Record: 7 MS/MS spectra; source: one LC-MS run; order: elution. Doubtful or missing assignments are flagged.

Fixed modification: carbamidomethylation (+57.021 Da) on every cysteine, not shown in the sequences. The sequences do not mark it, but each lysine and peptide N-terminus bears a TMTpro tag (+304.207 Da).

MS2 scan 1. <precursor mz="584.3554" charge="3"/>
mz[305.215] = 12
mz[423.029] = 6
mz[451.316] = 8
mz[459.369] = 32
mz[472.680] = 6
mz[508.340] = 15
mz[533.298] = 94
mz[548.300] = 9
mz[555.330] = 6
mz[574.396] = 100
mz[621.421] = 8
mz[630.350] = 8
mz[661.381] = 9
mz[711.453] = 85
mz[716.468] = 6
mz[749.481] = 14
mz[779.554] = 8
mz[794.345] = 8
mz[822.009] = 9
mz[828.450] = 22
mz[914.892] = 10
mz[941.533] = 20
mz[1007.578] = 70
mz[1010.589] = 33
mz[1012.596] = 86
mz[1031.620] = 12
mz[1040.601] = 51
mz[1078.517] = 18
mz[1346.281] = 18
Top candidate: no confident match

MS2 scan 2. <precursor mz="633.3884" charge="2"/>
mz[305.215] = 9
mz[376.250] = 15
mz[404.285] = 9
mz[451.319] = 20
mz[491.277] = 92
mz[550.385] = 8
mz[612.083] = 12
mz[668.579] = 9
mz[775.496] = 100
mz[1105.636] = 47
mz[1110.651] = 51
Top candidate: ADPGAVK
Confidence: 80%
Peaks accounted for: {"y1+": 451.32, "y2+": 550.39, "y5+": 775.50, "b1+": 376.25, "b2+": 491.28, "tag ion": 305.22}

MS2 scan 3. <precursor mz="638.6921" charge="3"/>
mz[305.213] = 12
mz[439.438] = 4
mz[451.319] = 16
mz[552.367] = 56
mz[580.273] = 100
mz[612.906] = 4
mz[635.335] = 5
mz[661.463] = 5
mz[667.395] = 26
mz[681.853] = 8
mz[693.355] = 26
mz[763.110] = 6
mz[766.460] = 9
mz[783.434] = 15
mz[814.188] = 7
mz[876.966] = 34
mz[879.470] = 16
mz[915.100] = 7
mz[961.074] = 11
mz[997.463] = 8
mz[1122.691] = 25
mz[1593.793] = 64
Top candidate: CDLPTRTVDTK
Confidence: 98%
Peaks accounted for: {"y1+": 451.32, "y2+": 552.37, "y3+": 667.40, "y4+": 766.46, "b2+": 580.27, "b3+": 693.36, "b9++": 681.85, "tag ion": 305.21}

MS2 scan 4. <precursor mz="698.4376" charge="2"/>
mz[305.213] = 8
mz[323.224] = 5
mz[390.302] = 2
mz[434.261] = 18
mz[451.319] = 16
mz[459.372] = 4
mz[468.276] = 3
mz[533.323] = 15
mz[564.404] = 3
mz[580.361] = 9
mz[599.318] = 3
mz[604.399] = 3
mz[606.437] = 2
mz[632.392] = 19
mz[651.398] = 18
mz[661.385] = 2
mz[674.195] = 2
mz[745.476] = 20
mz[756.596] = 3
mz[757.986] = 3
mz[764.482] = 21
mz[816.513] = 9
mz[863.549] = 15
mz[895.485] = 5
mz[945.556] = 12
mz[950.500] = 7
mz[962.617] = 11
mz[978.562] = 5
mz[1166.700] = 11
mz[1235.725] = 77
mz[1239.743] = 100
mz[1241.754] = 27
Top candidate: EVVLAEK
Confidence: 90%
Peaks accounted for: {"y1+": 451.32, "y2+": 580.36, "y3+": 651.40, "y4+": 764.48, "y5+": 863.55, "y6+": 962.62, "b1+": 434.26, "b2+": 533.32, "b3+": 632.39, "b4+": 745.48, "b5+": 816.51, "b6+": 945.56, "a3+": 604.40, "tag ion": 305.21}

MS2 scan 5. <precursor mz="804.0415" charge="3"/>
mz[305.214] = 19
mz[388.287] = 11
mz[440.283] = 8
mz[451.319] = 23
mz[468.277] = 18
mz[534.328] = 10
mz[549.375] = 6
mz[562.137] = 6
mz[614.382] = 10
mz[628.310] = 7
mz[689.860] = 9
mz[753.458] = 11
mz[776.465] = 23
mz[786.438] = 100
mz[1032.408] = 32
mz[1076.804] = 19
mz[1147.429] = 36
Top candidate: YCECDDFSCVRYK
Confidence: 95%
Peaks accounted for: {"y1+": 451.32, "y2+": 614.38, "y8++": 689.86, "b1+": 468.28, "b2+": 628.31, "b5+": 1032.41, "b6+": 1147.43, "y3-NH3+": 753.46, "a1+": 440.28, "tag ion": 305.21}

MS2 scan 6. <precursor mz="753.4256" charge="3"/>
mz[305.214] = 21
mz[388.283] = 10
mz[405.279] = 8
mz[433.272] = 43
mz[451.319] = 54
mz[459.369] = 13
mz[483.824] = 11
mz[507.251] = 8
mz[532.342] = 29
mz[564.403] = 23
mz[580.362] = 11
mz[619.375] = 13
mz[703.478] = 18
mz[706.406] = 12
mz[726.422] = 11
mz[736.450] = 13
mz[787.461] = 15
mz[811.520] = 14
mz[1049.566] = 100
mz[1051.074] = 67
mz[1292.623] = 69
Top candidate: QVSSVNEEDFVRLK
Confidence: 98%
Peaks accounted for: {"y1+": 451.32, "y2+": 564.40, "y5++": 483.82, "b1+": 433.27, "b2+": 532.34, "b3+": 619.38, "b4+": 706.41, "b9+": 1292.62, "y3-NH3+": 703.48, "b5-H2O+": 787.46, "a1+": 405.28, "tag ion": 305.21}

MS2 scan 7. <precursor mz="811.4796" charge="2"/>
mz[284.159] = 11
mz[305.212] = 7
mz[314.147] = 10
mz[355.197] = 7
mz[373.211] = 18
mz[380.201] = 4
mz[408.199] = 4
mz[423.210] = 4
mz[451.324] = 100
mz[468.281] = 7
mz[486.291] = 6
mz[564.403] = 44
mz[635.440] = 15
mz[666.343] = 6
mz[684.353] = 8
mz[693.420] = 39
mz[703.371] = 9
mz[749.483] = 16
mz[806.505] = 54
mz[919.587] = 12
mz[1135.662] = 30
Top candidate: unassigned

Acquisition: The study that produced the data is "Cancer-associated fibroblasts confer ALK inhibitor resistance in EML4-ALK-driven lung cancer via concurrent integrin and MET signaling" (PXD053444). The sample was prepared from Homo sapiens. The study asks how cancer-associated fibroblasts make EML4-ALK-driven non-small cell lung cancer cells resistant to ALK kinase inhibitors. Cell-type-specific labelling with amino acid precursors (CTAP) was combined with TMTpro 16-plex expression proteomics to compare cancer cells in monoculture and in coculture with fibroblasts, treated with vehicle (DMSO) or an ALK inhibitor, with 4 replicates each. All runs here are high-pH fractions of one multiplexed pool. Conditions of this sample: run type: fraction series; extract: whole proteome (no phospho-enrichment); tmt channels: vehicle (DMSO) or ALK inhibitor (AL1), monoculture or coculture with fibroblasts, 4 replicates each; fraction: 13. Protease: trypsin. The peptides were measured on Q Exactive.